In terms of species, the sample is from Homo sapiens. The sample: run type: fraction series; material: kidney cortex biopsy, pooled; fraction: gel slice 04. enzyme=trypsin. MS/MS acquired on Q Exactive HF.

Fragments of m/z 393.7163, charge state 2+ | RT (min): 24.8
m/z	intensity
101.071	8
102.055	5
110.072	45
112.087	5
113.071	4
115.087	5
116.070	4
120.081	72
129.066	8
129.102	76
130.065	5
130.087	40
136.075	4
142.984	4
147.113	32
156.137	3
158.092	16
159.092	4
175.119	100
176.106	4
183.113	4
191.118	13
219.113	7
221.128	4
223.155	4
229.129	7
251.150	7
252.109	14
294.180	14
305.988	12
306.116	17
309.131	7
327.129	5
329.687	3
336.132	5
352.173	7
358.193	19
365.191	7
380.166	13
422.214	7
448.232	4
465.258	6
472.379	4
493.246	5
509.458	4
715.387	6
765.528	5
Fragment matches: a2 = 101.071 | imm H = 110.072 | imm F = 120.081 | b2 = 129.066 | y1-H2O = 129.102 | y1-NH3 = 130.087 | y1 = 147.113 | internal HL-CO = 223.155 | internal HL = 251.150 | internal NH = 252.109 | y2 = 294.180 | internal GNH = 309.131 | y5 2+ = 329.687 | a4 = 352.173 | y6 2+ = 358.193 | internal NHL = 365.191 | b4 = 380.166 | internal GNHL = 422.214 | a5 = 465.258 | b5 = 493.246 | y6 = 715.387
Peptide call: AGNHLFK
ID confidence: fairly high
Mods: none; Theoretical neutral mass: 785.4184 Da; Share of listed intensity explained: 61%; Backbone bonds with an ion: 5 of 6; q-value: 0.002; Protein: Unconventional myosin-VIIb (MYO7B, Q6PIF6); Protein positions: 612-618; Measured neutral mass: 785.418 Da